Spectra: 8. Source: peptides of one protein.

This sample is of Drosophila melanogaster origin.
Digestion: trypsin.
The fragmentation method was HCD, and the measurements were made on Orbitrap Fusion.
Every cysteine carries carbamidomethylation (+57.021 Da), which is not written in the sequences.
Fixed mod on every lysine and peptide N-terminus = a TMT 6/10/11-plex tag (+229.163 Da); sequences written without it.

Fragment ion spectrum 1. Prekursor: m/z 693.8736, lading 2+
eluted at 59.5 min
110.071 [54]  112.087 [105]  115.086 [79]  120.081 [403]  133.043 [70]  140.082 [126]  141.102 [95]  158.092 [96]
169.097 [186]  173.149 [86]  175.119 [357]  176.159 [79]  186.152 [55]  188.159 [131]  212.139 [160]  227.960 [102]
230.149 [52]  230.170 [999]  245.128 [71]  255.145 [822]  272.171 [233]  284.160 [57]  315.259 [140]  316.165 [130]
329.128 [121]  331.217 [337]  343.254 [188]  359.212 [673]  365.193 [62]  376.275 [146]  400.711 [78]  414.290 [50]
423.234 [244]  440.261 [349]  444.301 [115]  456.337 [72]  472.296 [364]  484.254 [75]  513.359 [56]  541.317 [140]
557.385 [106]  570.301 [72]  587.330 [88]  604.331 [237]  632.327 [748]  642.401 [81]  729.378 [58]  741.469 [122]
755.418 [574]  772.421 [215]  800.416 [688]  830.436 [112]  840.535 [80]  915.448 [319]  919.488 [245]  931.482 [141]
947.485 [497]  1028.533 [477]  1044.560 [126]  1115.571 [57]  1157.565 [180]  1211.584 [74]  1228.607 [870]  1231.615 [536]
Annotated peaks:
y1	175.12
y2	272.17
y4	440.26
y5	587.33
y7	755.42
y8	915.45
y9	1028.53
b1	359.21
b2	472.30
b3	632.33
b4	729.38
b5	800.42
b6	947.49
b8	1115.57
y1-17	158.09
y2-17	255.15
y4-17	423.23
y5-17	570.30
a1	331.22
a2	444.30
a3	604.33
a5	772.42
a6	919.49
PA-28 internal	141.10
PA internal	169.10
FP internal	245.13
PAF internal	316.17
CPA internal	329.13
PAFPA internal	484.25
imm R-17	112.09
imm F	120.08
imm C(cam)	133.04
intact tag	230.17
Match: ELCPAFPAPR 99%

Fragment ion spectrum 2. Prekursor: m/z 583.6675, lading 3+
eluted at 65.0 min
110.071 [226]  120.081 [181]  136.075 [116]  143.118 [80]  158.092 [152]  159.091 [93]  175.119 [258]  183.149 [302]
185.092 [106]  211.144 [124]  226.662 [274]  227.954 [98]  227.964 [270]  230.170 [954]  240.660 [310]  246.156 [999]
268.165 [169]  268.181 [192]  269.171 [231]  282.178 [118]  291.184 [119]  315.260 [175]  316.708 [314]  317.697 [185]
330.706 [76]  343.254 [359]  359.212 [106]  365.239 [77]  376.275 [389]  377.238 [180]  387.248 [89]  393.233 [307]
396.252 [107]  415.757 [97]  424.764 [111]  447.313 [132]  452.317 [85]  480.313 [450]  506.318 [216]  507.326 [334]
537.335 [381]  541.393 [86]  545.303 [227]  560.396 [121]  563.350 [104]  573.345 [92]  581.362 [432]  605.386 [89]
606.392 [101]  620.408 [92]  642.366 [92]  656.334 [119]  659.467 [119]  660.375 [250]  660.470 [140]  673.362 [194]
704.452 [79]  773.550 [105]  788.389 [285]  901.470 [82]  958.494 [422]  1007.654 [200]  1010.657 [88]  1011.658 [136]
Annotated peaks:
y1	175.12
y2	246.16
y5	545.30
y6	673.36
y7	788.39
y8	901.47
y9	958.49
b1	343.25
b2	480.31
b2(2+)	240.66
b3	581.36
b3(2+)	291.18
b5(2+)	396.25
b6(2+)	424.76
y1-17	158.09
y6-17	656.33
b3-18	563.35
b3-18(2+)	282.18
b4-18(2+)	330.71
b5-18(2+)	387.25
b6-18(2+)	415.76
a1	315.26
a2	452.32
PL-28 internal	183.15
PL internal	211.14
PLG internal	268.17
imm H	110.07
intact tag	230.17
Match: LHTPLGIDQALDAR 99%

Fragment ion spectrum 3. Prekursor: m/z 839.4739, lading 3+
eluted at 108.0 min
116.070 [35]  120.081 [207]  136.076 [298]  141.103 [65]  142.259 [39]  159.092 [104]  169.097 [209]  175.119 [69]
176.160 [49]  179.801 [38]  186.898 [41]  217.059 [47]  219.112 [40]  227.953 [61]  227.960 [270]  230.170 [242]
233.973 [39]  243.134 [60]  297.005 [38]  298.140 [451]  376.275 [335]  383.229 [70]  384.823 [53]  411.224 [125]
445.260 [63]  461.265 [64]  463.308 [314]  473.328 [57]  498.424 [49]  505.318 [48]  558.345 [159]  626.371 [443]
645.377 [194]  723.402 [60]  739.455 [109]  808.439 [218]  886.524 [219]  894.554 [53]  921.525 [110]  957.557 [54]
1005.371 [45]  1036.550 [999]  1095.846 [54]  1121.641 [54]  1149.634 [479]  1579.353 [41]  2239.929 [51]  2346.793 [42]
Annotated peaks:
y1	376.28
y2	463.31
y3	626.37
y4	739.46
y5	886.52
y6	957.56
b2	445.26
b3	558.35
b4	645.38
b5	808.44
b6	921.53
b7	1036.55
b8	1149.63
a8	1121.64
PA-28 internal	141.10
PA internal	169.10
AF internal	219.11
EL internal	243.13
PAE internal	298.14
IPAE internal	411.22
imm F	120.08
imm Y	136.08
intact tag	230.17
Match: SQLSYLDIPAELAFIYSK 99%

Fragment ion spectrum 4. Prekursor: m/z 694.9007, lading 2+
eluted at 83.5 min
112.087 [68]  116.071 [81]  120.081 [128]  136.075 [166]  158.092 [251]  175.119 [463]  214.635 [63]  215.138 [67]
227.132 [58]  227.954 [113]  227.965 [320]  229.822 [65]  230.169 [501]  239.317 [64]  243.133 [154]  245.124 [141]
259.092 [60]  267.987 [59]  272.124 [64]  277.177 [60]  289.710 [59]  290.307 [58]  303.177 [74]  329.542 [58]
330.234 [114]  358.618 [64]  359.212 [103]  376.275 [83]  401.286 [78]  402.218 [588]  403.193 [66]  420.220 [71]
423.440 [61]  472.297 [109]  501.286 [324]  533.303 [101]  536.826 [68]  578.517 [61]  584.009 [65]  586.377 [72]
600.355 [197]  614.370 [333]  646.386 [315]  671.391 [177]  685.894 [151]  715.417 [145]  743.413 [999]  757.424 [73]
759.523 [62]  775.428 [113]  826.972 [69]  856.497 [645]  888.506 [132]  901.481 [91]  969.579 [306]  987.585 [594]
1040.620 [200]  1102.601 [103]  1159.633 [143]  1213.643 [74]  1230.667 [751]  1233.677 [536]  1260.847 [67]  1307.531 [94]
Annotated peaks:
y1	175.12
y4	420.22
y5	533.30
y6	646.39
y7	775.43
y8	888.51
y9	987.59
y10	1102.60
b2	402.22
b3	501.29
b4	614.37
b5	743.41
b6	856.50
b7	969.58
b8	1040.62
y1-17	158.09
y2-17	245.12
y4-17	403.19
y7-18	757.42
a4	586.38
a5	715.42
parent-18(2+)	685.89
LE-28 internal	215.14
LE internal	243.13
imm R-17	112.09
intact tag	230.17
Match: GDVLELLASSR 99%

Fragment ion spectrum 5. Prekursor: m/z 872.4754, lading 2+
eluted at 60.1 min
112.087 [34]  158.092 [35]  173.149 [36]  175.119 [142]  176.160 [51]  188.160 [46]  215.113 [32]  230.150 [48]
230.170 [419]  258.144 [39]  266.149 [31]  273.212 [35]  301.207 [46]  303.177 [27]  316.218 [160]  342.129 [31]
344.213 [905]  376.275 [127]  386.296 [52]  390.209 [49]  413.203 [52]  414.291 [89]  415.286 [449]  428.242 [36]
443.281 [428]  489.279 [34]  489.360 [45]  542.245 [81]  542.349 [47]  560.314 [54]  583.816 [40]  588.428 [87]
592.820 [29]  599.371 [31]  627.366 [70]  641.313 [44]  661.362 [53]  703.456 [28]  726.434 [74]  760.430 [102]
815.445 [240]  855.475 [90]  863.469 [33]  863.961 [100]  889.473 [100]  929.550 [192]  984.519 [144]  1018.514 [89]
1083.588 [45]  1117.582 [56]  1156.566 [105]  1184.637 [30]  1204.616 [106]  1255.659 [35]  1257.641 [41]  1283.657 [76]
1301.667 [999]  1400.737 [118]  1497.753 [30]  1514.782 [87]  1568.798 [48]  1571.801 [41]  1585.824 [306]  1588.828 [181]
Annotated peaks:
y1	175.12
y3	303.18
y4	390.21
y5	489.28
y6	560.31
y7	661.36
y8	760.43
y9	889.47
y10	1018.51
y11	1117.58
y12	1204.62
y13	1301.67
y14	1400.74
b1	344.21
b2	443.28
b4	627.37
b5	726.43
b6	855.48
b7	984.52
b8	1083.59
b9	1184.64
y1-17	158.09
y2-17	215.11
y13-18	1283.66
a1	316.22
a2	415.29
a4	599.37
parent-18(2+)	863.47
parent-17(2+)	863.96
AVS internal	258.14
PSVE internal	413.20
PSVEE internal	542.25
PSVEEV internal	641.31
imm R-17	112.09
intact tag	230.17
Match: NVPSVEEVTAVSAGR 99%

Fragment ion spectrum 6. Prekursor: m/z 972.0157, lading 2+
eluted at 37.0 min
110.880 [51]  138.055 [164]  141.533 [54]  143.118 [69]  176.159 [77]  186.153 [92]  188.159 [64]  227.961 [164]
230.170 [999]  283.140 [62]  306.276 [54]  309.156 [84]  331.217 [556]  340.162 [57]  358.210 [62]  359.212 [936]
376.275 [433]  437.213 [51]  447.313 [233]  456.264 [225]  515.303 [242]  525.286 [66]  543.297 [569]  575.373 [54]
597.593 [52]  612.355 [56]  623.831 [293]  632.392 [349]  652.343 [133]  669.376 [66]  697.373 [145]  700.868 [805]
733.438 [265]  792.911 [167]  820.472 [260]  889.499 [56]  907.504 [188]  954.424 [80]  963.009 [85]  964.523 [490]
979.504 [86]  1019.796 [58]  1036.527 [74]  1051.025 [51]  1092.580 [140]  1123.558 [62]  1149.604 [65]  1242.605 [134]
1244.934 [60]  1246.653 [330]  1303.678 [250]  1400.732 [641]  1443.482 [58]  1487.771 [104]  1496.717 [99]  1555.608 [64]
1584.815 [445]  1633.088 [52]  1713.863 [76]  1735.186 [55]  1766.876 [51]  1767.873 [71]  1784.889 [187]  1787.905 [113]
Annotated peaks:
y1	376.28
y2	447.31
y3	575.37
y4	632.39
y5	733.44
y6	820.47
y7	907.50
y8	964.52
y9	1092.58
y10	1149.60
y11	1246.65
y11(2+)	623.83
y12	1303.68
y12(2+)	652.34
y13	1400.73
y13(2+)	700.87
y14	1487.77
y15	1584.82
y15(2+)	792.91
b1	359.21
b2	456.26
b3	543.30
b5	697.37
b8	979.50
b9	1036.53
b10	1123.56
b14	1496.72
y7-18	889.50
b3-18	525.29
a1	331.22
a3	515.30
a5	669.38
parent-18(2+)	963.01
PGQ internal	283.14
PGPG internal	309.16
GPGQ internal	340.16
PGPGQ internal	437.21
intact tag	230.17
Match: EPSPGPGQGSSTGQAK 99%

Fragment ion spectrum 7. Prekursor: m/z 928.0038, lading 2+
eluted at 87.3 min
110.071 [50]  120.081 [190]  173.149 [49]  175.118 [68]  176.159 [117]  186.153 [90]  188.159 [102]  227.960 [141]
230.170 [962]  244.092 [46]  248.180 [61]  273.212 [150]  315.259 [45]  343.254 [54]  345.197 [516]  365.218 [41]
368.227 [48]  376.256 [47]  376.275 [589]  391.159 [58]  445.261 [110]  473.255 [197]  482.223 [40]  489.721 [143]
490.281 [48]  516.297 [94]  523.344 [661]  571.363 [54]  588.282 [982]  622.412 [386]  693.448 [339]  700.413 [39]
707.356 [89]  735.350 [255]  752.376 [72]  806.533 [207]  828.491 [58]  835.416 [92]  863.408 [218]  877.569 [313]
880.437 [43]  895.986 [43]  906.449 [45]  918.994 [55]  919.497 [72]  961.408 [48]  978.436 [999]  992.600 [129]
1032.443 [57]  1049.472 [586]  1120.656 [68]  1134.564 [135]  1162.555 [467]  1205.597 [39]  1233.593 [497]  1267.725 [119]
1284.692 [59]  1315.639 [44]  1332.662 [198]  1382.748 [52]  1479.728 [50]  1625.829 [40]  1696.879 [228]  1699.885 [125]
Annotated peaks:
y1	376.28
y2	523.34
y3	622.41
y4	693.45
y5	806.53
y6	877.57
y7	992.60
y8	1120.66
y9	1267.73
y10	1382.75
b1	345.20
b2	473.26
b3	588.28
b4	735.35
b5	863.41
b6	978.44
b7	1049.47
b8	1162.56
b9	1233.59
b10	1332.66
b11	1479.73
b6-17	961.41
b7-17	1032.44
b10-17	1315.64
a2	445.26
a4	707.36
a5	835.42
a8	1134.56
a9	1205.60
parent-18(2+)	918.99
parent-17(2+)	919.50
QD internal	244.09
QDF internal	391.16
imm F	120.08
intact tag	230.17
Match: DQDFQDALAVFK 99%

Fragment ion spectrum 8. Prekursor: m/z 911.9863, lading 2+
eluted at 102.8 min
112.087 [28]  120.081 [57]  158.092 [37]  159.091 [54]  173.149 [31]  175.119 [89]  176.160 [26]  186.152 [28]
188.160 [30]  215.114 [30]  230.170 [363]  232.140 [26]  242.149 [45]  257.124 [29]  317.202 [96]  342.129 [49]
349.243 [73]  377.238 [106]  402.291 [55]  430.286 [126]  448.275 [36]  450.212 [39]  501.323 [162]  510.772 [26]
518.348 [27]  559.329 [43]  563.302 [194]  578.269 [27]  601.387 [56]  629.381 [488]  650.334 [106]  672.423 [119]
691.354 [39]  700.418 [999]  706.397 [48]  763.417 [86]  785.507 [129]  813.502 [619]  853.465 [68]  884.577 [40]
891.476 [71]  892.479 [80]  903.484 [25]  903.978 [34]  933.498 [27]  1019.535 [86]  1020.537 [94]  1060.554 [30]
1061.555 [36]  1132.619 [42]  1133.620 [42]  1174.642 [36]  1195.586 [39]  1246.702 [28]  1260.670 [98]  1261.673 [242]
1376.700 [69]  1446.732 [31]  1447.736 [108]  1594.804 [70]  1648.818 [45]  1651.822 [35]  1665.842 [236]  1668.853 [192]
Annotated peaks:
y1	175.12
y2	232.14
y4	450.21
y5	578.27
y6	691.35
y9	1060.55
y11	1260.67
y13	1446.73
b1	377.24
b2	448.28
b3	563.30
b4	650.33
b5	763.42
b6	891.48
b7	1019.54
b8	1132.62
y1-17	158.09
y2-17	215.11
a1	349.24
imm R-17	112.09
imm F	120.08
intact tag	230.17
b6+i	892.48
b7+i	1020.54
y9+i	1061.56
b8+i	1133.62
Match: FADSLQQLLQSMGR 99%

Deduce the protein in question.
Myosin 10A, isoform D (Myo10A, Q0KHU0).